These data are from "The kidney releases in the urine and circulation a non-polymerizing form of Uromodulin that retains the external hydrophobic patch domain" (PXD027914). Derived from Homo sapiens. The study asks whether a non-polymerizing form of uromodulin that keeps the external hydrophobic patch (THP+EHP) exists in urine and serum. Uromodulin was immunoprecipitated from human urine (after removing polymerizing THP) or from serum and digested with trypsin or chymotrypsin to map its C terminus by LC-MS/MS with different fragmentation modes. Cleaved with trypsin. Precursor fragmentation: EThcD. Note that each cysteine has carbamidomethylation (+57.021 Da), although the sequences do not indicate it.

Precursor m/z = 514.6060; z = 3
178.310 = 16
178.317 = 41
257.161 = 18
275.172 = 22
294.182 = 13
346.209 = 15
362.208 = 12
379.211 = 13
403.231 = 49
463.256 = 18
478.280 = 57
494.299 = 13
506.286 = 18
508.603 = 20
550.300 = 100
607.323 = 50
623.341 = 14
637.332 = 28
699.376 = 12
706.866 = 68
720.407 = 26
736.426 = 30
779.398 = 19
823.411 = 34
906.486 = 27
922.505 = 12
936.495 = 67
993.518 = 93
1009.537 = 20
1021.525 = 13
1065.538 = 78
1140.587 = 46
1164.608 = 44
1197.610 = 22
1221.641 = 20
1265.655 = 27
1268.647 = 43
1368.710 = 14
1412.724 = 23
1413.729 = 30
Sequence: EKAGFSWIEVTFK
Estimated confidence: high, 99%
Modified residues: none
Molecular formula: C74H108N16O20
Calculated mass: 1540.7926 Da
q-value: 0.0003
Species: Homo sapiens
Observed mass: 1540.796 Da
Order taken from the database: E1-K2
Interpreted peaks: KAG internal 257.161, c2 275.172, y2 294.182, c3 346.209, z3 379.211, c4 403.231, z4 478.280, y4 494.299, p-H2O 3+ 508.603, c5 550.300, z5 607.323, y5 623.341, c6 637.332, c12 2+ 706.866, z6 720.407, y6 736.426, c7 823.411, z7 906.486, y7 922.505, c8 936.495, z8 993.518, y8 1009.537, c9 1065.538, z9 1140.587, c10 1164.608, z10 1197.610, c11 1265.655, z11 1268.647, c12 1412.724, c12 M+1 1413.729